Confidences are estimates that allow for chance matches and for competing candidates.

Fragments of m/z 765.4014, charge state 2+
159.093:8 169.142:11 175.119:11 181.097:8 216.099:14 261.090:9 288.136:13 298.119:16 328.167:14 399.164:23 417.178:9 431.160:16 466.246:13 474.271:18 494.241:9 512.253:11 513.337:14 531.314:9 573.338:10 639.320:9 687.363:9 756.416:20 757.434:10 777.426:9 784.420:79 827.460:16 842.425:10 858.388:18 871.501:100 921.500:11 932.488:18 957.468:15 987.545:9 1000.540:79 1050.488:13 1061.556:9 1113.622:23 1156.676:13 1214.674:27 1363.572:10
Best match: EWTLEGGALVLADR
Match confidence: 99%
Chemical formula: C68H108N18O22
Theoretical neutral mass: 1528.7886 Da
Error: -0.2 ppm
Intensity explained: 49%
Bond coverage: 7 of 13
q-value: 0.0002
Peaks accounted for:
  159.093 imm W
  175.119 y1
  288.136 a2
  298.119 b2-H2O
  399.164 b3-H2O
  417.178 b3
  474.271 y4
  512.253 b4-H2O
  573.338 y5
  871.501 y9
  957.468 b9
  1000.540 y10
  1113.622 y11
  1214.674 y12

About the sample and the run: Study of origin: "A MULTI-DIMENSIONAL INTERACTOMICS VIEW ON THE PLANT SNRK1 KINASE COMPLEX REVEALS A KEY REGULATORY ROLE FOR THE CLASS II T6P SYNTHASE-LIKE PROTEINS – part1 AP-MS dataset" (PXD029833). The sample comes from Arabidopsis thaliana. Protease used: trypsin.